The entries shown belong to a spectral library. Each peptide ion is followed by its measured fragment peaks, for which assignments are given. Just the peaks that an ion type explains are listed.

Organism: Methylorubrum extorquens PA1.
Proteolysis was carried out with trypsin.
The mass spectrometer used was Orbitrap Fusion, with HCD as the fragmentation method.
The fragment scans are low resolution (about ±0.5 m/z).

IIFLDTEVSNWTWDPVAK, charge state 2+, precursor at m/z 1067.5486
120.24 22 imm. F
147.14 9 y1
199.16 64 a2
218.18 32 y2
227.11 69 b2
374.28 59 b3
375.20 13 b3 isotope
414.25 100 y4
415.17 21 y4 isotope
487.23 10 b4
512.20 8 y5-NH3
529.41 24 y5
602.42 9 b5
715.52 18 y6
814.51 8 b7-H2O
816.40 26 y7
1002.50 16 y8
1203.60 48 y10
1204.61 32 y10 isotope
Probability: 99%

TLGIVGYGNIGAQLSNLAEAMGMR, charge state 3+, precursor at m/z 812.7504
175.09 19 y1
187.08 30 a2
215.14 23 b2
272.20 68 b3
363.19 39 y3
364.14 10 y3 isotope
385.29 28 b4
466.31 16 b5-H2O
484.36 14 b5
523.54 38 b11 2+
565.33 27 y5
694.28 71 y6
765.37 100 y7
766.53 30 y7 isotope
806.91 22 p-H2O 3+
875.55 11 b9
878.55 15 y8
988.66 17 b10
992.59 20 y9
1079.61 48 y10
1080.61 41 y10 isotope
1192.57 11 y11
Probability: 99%